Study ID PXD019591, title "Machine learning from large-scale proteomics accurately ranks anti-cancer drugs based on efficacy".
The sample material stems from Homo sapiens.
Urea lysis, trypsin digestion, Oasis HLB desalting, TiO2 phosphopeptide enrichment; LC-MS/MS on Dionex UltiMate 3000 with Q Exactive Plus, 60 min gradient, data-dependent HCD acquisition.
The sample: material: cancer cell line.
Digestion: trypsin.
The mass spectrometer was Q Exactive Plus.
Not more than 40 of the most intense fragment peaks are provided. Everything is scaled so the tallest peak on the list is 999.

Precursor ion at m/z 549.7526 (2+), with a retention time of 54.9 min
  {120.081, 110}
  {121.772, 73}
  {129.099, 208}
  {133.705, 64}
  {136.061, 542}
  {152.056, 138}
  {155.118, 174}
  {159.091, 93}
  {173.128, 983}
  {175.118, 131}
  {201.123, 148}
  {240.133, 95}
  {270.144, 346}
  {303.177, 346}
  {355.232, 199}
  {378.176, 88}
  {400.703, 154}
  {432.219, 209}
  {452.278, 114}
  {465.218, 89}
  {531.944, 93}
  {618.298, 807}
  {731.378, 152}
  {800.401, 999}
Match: SLS[Phospho]LWEQR
Posterior probability: 99%
Formula: C45H72N13O17P; Calculated monoisotopic mass: 1097.4907 Da; Error: -0.0 ppm; Explained intensity: 69%; Bonds covered: 6 of 7; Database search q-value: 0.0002; Protein match: Ras and Rab interactor 1 (RIN1, Q13671)
Labelled peaks: y1 at 175.12 | y2 at 303.18 | y3 at 432.22 | y4 at 618.30 | y5 at 731.38 | b2 at 201.12 | y6-H3PO4 at 800.40 | y6-H3PO4++ at 400.70 | b3-H3PO4 at 270.14 | a2 at 173.13 | Imm-W at 159.09